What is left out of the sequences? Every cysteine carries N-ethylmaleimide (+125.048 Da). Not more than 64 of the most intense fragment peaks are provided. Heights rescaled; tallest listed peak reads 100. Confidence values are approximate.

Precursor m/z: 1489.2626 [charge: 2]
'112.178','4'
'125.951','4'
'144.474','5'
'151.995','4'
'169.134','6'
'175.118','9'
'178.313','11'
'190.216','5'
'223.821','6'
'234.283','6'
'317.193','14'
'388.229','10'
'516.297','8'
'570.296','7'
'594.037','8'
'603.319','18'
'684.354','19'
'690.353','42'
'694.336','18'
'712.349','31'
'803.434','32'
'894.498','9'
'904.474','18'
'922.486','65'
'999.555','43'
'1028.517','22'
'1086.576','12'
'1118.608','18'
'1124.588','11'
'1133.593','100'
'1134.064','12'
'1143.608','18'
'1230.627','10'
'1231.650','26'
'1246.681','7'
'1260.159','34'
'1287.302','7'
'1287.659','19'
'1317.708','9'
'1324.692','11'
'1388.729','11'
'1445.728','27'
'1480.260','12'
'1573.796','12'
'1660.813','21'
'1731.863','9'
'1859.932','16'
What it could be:
- LTDEGPVPLPVQASQGTGSGSPVISSGAAAAR (prob. 0.99)
Modifications: none | Chemical formula: C126H209N37O46 | Calculated monoisotopic mass: 2976.5152 Da | Precursor error: -1.5 ppm | Explained intensity: 89% | Cleavages seen: 23 of 31 | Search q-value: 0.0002 | Protein: BY PROTMAP: gi|814541231|emb|CEQ41447.1| SPOSA6832_03156, partial [Sporidiobolus salmonicolor] (FGENESH: predicted gene_8.46, A0A0K3CIM7) | Protein positions: 244-275 | Organism: Rhodotorula toruloides | Order not fixed by the main ion series: L1-D3, P6-V7, P8-L9, P10-V11, P22-V23, G27-A28
Fragment annotation:
mz,ion
175.12,y1
317.19,y3
388.23,y4
516.30,y6
603.32,y7
684.35,a7
690.35,y8
694.34,b7-H2O
712.35,b7
803.43,y9
904.47,b9-H2O
922.49,b9
999.56,y11
1028.52,y23++
1086.58,y12
1118.61,b11
1124.59,y25-H2O++
1133.59,y25++
1143.61,y13
1230.63,y14
1231.65,y27++
1246.68,b12
1260.16,y28++
1287.66,y15
1317.71,b13
1324.69,y29++
1388.73,y16
1445.73,y17
1480.26,parent-H2O++
1573.80,y18
1660.81,y19
1731.86,y20
1859.93,y21

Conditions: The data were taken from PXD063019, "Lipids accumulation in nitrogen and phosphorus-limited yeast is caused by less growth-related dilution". The study covers Yarrowia lipolytica and Rhodotorula toruloides. Experimental condition: strain: IFO0880; material: cells; method: label-free data-dependent acquisition, Orbitrap Fusion Lumos. enzyme=trypsin. Fragmentation used: HCD.